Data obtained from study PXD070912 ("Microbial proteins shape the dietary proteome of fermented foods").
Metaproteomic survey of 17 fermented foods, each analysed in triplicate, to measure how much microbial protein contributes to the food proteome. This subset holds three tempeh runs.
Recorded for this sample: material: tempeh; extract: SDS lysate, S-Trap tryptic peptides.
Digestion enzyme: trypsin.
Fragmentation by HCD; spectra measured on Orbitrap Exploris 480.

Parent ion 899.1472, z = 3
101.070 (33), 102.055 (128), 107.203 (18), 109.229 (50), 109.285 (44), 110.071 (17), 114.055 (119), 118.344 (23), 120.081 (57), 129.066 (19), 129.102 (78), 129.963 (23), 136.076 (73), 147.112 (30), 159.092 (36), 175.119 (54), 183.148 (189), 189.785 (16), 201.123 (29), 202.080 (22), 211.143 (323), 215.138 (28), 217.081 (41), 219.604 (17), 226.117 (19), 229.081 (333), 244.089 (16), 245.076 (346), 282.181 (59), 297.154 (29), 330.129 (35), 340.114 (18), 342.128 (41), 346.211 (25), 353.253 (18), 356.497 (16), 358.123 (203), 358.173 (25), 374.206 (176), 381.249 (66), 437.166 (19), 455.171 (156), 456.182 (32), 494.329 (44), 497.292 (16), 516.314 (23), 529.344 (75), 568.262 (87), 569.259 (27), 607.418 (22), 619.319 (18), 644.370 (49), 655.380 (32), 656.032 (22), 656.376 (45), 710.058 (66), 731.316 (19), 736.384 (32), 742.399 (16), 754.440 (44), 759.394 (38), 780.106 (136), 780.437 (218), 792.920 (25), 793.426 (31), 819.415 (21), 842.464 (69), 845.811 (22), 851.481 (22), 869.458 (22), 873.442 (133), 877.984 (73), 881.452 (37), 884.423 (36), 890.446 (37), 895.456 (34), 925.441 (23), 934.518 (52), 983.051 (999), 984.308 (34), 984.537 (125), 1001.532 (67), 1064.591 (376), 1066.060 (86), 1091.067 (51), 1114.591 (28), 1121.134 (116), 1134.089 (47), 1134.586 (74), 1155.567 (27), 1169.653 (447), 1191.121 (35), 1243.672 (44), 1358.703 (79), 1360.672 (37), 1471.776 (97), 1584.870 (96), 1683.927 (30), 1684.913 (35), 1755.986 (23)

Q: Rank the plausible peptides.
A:
1) [Acetyl]-ADEPLYPIAVLIDELKNDDIQLR	0.99

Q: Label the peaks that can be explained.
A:
immonium Q: 101.070
immonium E: 102.055
b1: 114.055
immonium Y: 136.076
y1: 175.119
int(PL-CO): 183.148
int(PL): 211.143
int(DE-CO): 217.081
b2: 229.081
int(DE): 245.076
int(PIA): 282.181
a3: 330.129
b3-H2O: 340.114
int(DEP): 342.128
b3: 358.123
int(KND): 358.173
int(PLY): 374.206
int(PIAV): 381.249
b4-H2O: 437.166
b4: 455.171
int(PIAVL): 494.329
y4: 529.344
b5: 568.262
int(PIAVLI): 607.418
y5: 644.370
int(PLYPIA): 655.380
b6: 731.316
y12(2+): 736.384
y6: 759.394
y20(3+): 780.106
y20(3+) M+1: 780.437
y13(2+): 792.920
y13(2+) M+1: 793.426
y14(2+): 842.464
y15-NH3(2+): 869.458
y7: 873.442
y15(2+): 877.984
y16(2+): 934.518
y17(2+): 983.051
y8: 1001.532
y18(2+): 1064.591
y19(2+): 1121.134
y20(2+): 1169.653
y10: 1243.672
y11: 1358.703
y12: 1471.776
y13: 1584.870
y14: 1683.927